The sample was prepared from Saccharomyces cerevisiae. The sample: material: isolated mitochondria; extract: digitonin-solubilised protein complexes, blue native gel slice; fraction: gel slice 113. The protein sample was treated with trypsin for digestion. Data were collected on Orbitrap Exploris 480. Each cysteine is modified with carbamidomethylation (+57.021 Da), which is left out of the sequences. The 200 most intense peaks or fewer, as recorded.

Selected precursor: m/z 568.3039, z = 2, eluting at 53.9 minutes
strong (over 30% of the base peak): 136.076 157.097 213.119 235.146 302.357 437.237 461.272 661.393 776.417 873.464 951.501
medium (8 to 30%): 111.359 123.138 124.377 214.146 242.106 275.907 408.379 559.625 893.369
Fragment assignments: 235.15 a2 | 136.08 Y immonium | 873.46 y8 | 776.42 y7 | 437.24 y8^2 | 661.39 y6 | 461.27 y4
Sequences that fit:
1. YVPDSISQVK: 0.90
Chemical formula: C51H82N12O17; Precursor error: +1.0 ppm; Bonds covered: 4 of 9; Protein's organism: Saccharomyces cerevisiae; Precursor neutral mass: 1134.593 Da; Order not shown by the fragments: Y1-V2, S5-I6, S7-K10